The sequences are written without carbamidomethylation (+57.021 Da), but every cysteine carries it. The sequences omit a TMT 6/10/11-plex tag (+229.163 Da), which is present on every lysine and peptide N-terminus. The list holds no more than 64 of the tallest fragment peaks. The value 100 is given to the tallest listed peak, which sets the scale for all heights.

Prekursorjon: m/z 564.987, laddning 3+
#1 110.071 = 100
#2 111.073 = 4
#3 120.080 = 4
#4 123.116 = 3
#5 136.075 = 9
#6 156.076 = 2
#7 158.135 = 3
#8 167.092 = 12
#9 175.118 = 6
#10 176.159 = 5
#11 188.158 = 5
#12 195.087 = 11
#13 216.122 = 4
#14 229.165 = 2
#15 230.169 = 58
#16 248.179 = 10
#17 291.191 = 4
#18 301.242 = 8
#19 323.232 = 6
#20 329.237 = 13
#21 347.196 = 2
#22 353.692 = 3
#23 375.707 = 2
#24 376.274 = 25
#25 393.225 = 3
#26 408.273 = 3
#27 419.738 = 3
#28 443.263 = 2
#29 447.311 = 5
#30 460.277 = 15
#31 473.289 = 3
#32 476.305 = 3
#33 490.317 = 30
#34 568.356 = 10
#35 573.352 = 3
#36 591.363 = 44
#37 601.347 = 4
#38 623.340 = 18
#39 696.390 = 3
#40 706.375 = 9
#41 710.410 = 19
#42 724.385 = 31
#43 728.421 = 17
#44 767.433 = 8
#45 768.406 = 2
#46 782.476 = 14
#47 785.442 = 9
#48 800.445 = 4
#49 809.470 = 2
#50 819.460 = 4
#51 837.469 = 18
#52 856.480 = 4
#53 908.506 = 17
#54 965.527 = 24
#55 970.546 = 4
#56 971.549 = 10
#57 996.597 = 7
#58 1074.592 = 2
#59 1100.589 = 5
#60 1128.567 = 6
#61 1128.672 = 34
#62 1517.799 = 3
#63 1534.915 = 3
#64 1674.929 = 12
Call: VMYTLAGHTNK - 99%
Explained intensity: 73%
From protein: CARD domain-containing protein (NEMVEDRAFT_v1g160179, A7RLM8)
Residues: 1014-1024
Organism: Nematostella vectensis
Residues the ladder does not order: none
Fragment ions: 110.071: Imm-H, 111.073: Imm-H isotope, 136.075: Imm-Y, 167.092: int GH-CO, 195.087: int GH, 230.169: cleaved tag, 301.242: a1, 329.237: b1, 376.274: y1, 393.225: y5++, 419.738: y6-H2O++, 460.277: b2, 473.289: y2-NH3, 490.317: y2, 573.352: y3-H2O, 591.363: y3, 623.340: b3, 696.390: a4, 706.375: b4-H2O, 710.410: y4-H2O, 724.385: b4, 728.421: y4, 767.433: y5-H2O, 785.442: y5, 809.470: a5, 819.460: b5-H2O, 837.469: b5, 856.480: y6, 908.506: b6, 965.527: b7

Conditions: Biological source: Nematostella vectensis. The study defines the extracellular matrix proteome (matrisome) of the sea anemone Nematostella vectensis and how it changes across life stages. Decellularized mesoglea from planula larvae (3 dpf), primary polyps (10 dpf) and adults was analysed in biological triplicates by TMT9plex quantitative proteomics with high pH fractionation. Conditions of this sample: material: decellularized mesoglea (extracellular matrix). The digestion used trypsin. Instrument of acquisition: Q Exactive.